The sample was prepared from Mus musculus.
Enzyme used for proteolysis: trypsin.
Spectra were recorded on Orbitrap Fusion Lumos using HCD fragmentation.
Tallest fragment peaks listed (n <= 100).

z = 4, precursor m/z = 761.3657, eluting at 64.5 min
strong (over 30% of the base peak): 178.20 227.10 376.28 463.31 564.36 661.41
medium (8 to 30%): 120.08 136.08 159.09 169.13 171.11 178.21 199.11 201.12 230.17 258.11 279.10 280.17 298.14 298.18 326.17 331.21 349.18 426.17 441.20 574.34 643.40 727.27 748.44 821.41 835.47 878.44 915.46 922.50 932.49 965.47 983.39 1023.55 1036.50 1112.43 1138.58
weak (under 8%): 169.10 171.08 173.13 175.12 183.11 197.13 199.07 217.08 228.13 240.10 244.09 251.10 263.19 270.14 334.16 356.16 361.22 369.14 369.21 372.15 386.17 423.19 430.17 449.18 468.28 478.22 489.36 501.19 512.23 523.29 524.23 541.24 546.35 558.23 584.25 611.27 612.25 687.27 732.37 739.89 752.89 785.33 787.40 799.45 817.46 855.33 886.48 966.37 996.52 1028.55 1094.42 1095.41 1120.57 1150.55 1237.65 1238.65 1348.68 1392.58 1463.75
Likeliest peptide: YDFWDQQEPVTVAPEVDTSSSPTSK[TMT6plex], almost certain, 99%
Modifications: a TMT 6/10/11-plex tag on K25 | Matched intensity: 74% | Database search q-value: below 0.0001 | From protein: Kinesin family member 13B (Kif13b, A0A286YCV9) | Location: 892-916 | Species: Mus musculus | Neutral mass: 3041.434 Da | Stretches of unproven order: Y1-D2, P9-A13, P14-E15
Explained peaks:
120.08: Imm-F
136.08: Imm-Y
159.09: Imm-W
169.10: internal AP
169.13: internal PV-CO
171.11: internal VA
173.13: internal VT-CO
183.11: internal VT-H2O
197.13: internal PV
199.07: internal DT-H2O
199.11: internal PT
201.12: internal VT
217.08: internal DT
227.10: internal EP
230.17: cleaved tag
240.10: internal QE-H2O
244.09: internal DQ
251.10: a2
258.11: internal QE
279.10: b2
280.17: internal PVT-H2O
298.14: internal APE
298.18: internal PVT
326.17: internal EPV
331.21: y4++
334.16: internal FW
369.21: internal TVAP
372.15: internal DQQ
376.28: y1
386.17: internal QQE
426.17: b3
430.17: internal WDQ
441.20: internal PEVD
449.18: internal DFW
463.31: y2
468.28: internal PVTVA
501.19: internal DQQE
546.35: y3-H2O
558.23: internal WDQQ
564.36: y3
584.25: a4
612.25: b4
643.40: y4-H2O
661.41: y4
727.27: b5
732.37: y12++
748.44: y5
817.46: y6-H2O
835.47: y6
855.33: b6
922.50: y7
966.37: b7-NH3
983.39: b7
1023.55: y8
1094.42: b8-H2O
1095.41: b8-NH3
1112.43: b8
1120.57: y9-H2O
1138.58: y9
1237.65: y10
1238.65: y10 13C
1348.68: y11-H2O
1392.58: b11-NH3
1463.75: y12